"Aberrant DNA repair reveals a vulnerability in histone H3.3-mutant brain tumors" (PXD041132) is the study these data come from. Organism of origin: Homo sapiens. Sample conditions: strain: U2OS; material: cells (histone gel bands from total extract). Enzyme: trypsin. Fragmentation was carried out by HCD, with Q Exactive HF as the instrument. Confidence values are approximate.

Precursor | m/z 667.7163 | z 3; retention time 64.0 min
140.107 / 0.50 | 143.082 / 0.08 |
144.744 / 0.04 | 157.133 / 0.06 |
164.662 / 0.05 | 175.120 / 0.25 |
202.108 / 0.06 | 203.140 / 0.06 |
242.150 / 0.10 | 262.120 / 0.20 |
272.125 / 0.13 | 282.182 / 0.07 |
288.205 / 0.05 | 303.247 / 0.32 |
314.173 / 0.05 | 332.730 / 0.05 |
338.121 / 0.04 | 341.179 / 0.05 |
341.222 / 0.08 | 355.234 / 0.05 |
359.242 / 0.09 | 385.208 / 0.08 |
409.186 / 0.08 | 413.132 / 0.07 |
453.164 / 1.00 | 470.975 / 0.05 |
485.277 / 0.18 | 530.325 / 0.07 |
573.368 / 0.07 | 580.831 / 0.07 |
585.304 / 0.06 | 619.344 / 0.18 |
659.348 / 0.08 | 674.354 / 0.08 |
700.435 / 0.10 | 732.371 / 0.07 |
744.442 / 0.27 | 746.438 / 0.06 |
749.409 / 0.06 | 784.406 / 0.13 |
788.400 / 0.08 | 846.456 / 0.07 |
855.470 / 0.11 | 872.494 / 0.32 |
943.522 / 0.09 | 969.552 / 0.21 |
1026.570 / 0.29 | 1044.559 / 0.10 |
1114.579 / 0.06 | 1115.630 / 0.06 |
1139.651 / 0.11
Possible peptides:
#1 FNFVGK[+56.0262]ILGPQGNTIK[+56.0262]R 90%
Modified residues: propionylation on K6 and propionylation on K16
Formula: C93H149N25O24
Monoisotopic mass: 2000.1207 Da
Bond coverage: 11 of 16
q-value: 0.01
From protein: KH domain-containing, RNA-binding, signal transduction-associated protein 1 (KHDRBS1, Q07666)
Taxon: Homo sapiens
Order taken from the database: F1-N2, V4-K6, G12-N13, T14-I15
Peak labels: [(175.12, "y1 +R"), (359.24, "y2 +K[+56.0262]"), (573.37, "y4 +TI"), (744.44, "y6 +GN"), (872.49, "y7 +Q"), (969.55, "y8 +P"), (485.28, "y8++"), (1026.57, "y9 +G"), (1139.65, "y10 +L"), (262.12, "b2 +FN"), (409.19, "b3 +F"), (749.41, "b6 +VGK[+56.0262]"), (855.47, "y7-NH3"), (732.37, "b6-NH3"), (341.22, "int(VGK[+56.0262])"), (355.23, "int(GK[+56.0262]I)")]